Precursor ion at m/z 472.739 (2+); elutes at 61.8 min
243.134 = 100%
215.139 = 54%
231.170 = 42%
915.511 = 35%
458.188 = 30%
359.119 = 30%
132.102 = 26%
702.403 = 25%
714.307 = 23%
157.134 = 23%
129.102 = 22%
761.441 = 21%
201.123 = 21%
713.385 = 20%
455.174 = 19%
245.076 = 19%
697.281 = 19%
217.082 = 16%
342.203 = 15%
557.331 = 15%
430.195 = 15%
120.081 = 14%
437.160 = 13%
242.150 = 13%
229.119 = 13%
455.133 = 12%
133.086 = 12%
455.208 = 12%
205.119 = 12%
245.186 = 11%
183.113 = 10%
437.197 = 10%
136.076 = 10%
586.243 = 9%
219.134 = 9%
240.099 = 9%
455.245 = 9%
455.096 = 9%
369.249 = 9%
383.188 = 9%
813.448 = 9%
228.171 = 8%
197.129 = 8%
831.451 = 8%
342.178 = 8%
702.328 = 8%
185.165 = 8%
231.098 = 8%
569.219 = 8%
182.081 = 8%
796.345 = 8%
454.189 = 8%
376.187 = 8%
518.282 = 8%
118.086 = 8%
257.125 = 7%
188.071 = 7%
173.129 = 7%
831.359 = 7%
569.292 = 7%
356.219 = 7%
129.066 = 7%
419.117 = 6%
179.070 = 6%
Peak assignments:
132.102	y1
217.082	a2
231.170	y2
245.076	b2
342.178	internal NVQ
342.203	y3-17
359.119	b3
430.195	a4
458.188	b4
569.219	b5-17
586.243	b5
697.281	b6-17
714.307	b6
796.345	b7-17
Candidates, best first:
1. DENVQQVL, probability 99%
Mods: none | Formula: C39H65N11O16 | Calculated monoisotopic mass: 943.4611 Da | Intensity explained: 27% | Bond coverage: 6 of 7 | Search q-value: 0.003 | Source protein: AP-4 complex subunit beta-1 (AP4B1, Q9Y6B7) | Residues: 342-349 | Species: Homo sapiens | Precursor neutral mass: 943.463 Da | Stretches of unproven order: D1-E2

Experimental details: The sample originates from Homo sapiens. Enzyme field: none; sample not digested. Mass spectrometer: Orbitrap Ascend.